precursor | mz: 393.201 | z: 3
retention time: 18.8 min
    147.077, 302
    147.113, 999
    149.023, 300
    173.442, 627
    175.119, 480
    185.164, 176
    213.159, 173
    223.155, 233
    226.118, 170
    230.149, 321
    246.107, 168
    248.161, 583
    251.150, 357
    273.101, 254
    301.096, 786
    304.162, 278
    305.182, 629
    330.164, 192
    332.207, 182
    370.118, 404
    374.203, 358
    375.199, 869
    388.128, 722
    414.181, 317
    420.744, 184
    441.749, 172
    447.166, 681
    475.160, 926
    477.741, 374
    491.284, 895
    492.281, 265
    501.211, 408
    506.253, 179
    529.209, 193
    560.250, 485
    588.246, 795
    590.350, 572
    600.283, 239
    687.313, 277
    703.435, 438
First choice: SSM[+31.9898]HLVVSGTK [0.85]
Mods: dioxidation on M3 | Monoisotopic mass: 1176.5809 Da | Intensity explained: 72% | Bonds covered: 6 of 10 | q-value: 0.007
Identified fragments: [(147.077, "a2+"), (147.113, "y1+"), (185.164, "internal-LV-CO"), (213.159, "internal-LV"), (223.155, "internal-HL-CO"), (230.149, "y2-H2O+"), (246.107, "internal-SGT"), (248.161, "y2+"), (251.150, "internal-HL"), (273.101, "internal-M[+31.9898]H-CO"), (301.096, "internal-M[+31.9898]H"), (305.182, "y3+"), (370.118, "internal-SM[+31.9898]H-H2O"), (374.203, "y4-H2O+"), (388.128, "internal-SM[+31.9898]H"), (414.181, "internal-M[+31.9898]HL"), (447.166, "a4+"), (475.160, "b4+"), (491.284, "y5+"), (501.211, "internal-SM[+31.9898]HL"), (560.250, "a5+"), (588.246, "b5+"), (590.350, "y6+"), (687.313, "b6+"), (703.435, "y7+")]

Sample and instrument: Sample from Clostridioides difficile 630. RNA-binding proteins of Clostridium difficile strain 630 were captured from cell lysate with biotinylated bait RNAs on streptavidin beads and identified by mass spectrometry. Sample details: strain: 630; material: cell lysate; extract: RNA-bait pull-down eluate (streptavidin beads). Proteins were proteolysed with trypsin. Mass spectrometer Orbitrap Fusion, fragmentation HCD.